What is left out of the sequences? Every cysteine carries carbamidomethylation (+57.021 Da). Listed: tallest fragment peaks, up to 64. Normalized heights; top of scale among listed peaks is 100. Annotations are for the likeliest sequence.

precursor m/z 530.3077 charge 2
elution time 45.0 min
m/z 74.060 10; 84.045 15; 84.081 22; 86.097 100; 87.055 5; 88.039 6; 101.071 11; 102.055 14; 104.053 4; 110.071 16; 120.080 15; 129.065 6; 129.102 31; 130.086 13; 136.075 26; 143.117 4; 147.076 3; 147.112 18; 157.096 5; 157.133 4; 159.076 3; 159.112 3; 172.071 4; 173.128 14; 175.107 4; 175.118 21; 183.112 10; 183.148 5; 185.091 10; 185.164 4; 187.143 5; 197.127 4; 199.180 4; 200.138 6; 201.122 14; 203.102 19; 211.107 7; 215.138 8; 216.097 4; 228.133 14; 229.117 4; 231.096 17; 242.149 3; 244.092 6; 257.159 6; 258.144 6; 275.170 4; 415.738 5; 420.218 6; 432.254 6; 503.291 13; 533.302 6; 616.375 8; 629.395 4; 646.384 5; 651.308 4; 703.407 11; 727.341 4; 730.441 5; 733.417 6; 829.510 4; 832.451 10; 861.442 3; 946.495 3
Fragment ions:
ion	m/z
y1	147.112
y2	275.170
y5	629.395
y6	730.441
y7	829.510
b2	231.096
y1-H2O	129.102
y1-NH3	130.086
y2-H2O	257.159
y2-NH3	258.144
a1	74.060
a2	203.102
immonium E-H2O	84.045
immonium K-NH3	84.081
immonium L/I	86.097
immonium Q	101.071
immonium E	102.055
Suggested sequence: TEVTILQQK
Probability correct: 99%
Other possibilities: none found
Modified residues: none
Formula: C46H82N12O16
Precursor error: +3.5 ppm
Explained intensity: 47%
Bond coverage: 5 of 8
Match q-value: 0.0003
Organism: Sparus aurata

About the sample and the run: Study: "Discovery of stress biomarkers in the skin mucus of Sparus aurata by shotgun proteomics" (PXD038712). The sample derives from Sparus aurata. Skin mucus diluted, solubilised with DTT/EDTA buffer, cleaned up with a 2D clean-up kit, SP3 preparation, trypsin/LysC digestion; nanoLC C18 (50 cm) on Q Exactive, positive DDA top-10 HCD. Enzyme: trypsin. Analysis was carried out on Q Exactive.